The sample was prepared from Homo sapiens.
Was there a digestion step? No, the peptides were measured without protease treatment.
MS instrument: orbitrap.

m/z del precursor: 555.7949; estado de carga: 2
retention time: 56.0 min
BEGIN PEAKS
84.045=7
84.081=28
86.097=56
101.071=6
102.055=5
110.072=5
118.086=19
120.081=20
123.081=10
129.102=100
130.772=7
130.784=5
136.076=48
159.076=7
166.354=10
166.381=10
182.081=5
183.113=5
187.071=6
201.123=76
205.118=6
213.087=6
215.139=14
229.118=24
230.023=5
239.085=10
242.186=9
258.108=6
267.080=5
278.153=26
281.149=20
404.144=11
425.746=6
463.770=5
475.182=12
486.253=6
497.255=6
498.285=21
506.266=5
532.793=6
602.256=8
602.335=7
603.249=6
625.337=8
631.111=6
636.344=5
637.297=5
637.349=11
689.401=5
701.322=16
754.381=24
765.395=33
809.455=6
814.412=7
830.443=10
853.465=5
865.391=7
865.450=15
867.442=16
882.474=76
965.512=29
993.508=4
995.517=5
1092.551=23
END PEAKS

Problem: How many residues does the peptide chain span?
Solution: A total of 9 residues.

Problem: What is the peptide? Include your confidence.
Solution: DIKEKLCYV, confident, 99%

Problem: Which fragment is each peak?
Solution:
immonium E-H2O: 84.045
immonium K-NH3: 84.081
immonium L/I: 86.097
immonium E: 102.055
y1: 118.086
immonium Y: 136.076
a2: 201.123
b2: 229.118
internal CY-CO: 239.085
internal IK: 242.186
internal CY: 267.080
y2: 281.149
b4: 486.253
b8²⁺: 497.255
y8²⁺: 498.285
y5: 625.337
y6: 754.381
b7: 830.443
y7-NH3: 865.450
y7: 882.474
a8: 965.512
b8: 993.508

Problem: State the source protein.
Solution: Actin, cytoplasmic 2 (ACTG1, P63261), residues 211 to 219; it is shared, with other genes numbering 10.

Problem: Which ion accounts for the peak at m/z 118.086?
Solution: The signal at m/z 118.086 is annotated y1: the last residue (V), charge 1+.

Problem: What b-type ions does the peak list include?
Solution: b2, b4, b7 and b8.

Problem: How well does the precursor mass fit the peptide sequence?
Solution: Expected m/z 555.7968; deviation -3.4 ppm.